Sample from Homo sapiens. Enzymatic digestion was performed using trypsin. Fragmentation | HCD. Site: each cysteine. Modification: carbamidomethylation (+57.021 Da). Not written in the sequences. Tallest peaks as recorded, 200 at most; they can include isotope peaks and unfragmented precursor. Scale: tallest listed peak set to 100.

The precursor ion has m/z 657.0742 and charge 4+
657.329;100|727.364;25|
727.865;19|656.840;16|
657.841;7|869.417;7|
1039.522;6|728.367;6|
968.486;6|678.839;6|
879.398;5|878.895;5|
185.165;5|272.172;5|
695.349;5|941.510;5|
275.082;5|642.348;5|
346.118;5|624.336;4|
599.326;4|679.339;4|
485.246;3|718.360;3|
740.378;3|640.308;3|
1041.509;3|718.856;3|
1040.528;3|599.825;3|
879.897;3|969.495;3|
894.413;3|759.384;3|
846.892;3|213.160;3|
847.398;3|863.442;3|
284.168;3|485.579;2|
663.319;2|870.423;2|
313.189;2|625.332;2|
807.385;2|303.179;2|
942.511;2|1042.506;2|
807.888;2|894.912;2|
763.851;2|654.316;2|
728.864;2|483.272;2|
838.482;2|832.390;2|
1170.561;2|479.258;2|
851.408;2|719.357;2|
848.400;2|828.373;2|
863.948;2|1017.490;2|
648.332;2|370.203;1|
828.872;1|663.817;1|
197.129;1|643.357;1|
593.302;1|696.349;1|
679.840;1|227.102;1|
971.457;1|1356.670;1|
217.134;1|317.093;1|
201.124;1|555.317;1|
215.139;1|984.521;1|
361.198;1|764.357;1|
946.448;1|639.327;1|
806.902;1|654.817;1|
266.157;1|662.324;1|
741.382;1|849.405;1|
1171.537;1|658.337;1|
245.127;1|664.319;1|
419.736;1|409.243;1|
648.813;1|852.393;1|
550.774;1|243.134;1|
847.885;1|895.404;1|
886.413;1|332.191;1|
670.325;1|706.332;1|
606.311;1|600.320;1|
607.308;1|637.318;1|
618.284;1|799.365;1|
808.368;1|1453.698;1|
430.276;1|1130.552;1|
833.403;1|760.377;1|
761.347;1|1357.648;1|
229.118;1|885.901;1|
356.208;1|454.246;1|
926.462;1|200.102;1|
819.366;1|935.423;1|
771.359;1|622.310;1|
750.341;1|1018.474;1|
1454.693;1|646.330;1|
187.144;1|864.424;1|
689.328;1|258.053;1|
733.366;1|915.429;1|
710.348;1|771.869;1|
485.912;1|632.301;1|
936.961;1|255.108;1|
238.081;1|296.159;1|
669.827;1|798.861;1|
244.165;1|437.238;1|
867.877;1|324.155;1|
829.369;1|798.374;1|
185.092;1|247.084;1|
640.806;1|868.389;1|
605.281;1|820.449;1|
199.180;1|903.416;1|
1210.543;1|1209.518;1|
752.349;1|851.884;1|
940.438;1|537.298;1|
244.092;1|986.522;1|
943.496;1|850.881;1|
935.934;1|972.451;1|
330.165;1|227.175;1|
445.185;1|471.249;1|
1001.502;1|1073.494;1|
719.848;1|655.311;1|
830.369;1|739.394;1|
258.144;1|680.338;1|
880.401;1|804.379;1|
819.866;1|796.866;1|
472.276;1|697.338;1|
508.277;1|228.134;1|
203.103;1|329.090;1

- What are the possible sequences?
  {"QAILESPVSSCPPELANHPDAQHK": 0.99}

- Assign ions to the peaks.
  200.102 -> b2, 284.168 -> y2, 296.159 -> b3-NH3, 313.189 -> b3, 324.155 -> int(PPE), 330.165 -> int(LES), 409.243 -> b4-NH3, 437.238 -> int(PPEL), 483.272 -> y4, 485.246 -> y13+++, 485.579 -> y13+++ 13C, 485.912 -> y13+++ 13C2, 508.277 -> int(PPELA), 537.298 -> b5-H2O, 555.317 -> b5, 624.336 -> b6-H2O, 642.348 -> b6, 643.357 -> b6 13C, 662.324 -> int(PELANH), 669.827 -> y12-H2O++, 670.325 -> y12-NH3++, 678.839 -> y12++, 679.339 -> y12++ 13C, 679.840 -> y12++ 13C2, 680.338 -> y12++ 13C3, 695.349 -> y6, 696.349 -> y6 13C, 718.360 -> y13-H2O++, 718.856 -> y13-H2O++ 13C, 719.357 -> y13-H2O++ 13C2, 727.364 -> y13++, 727.865 -> y13++ 13C, 728.367 -> y13++ 13C2, 728.864 -> y13++ 13C3, 739.394 -> b7, 798.374 -> y14-H2O++, 798.861 -> y14-NH3++, 799.365 -> y14-NH3++ 13C, 807.385 -> y14++, 807.888 -> y14++ 13C, 820.449 -> b8-H2O, 838.482 -> b8, 850.881 -> y15++, 885.901 -> y16-NH3++, 894.413 -> y16++, 894.912 -> y16++ 13C, 935.423 -> y17-NH3++, 935.934 -> y17-NH3++ 13C, 946.448 -> y8, 1017.490 -> y9, 1130.552 -> y10, 1356.670 -> y12, 1453.698 -> y13, 1454.693 -> y13 13C

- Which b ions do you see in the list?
  b2, b3, b5, b6, b7 and b8.

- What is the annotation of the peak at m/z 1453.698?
  m/z 1453.698 = y13; the last 13 residues (PPELANHPDAQHK), charge 1+.

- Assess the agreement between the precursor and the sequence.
  The expected m/z is 657.0736, making the error +0.9 ppm.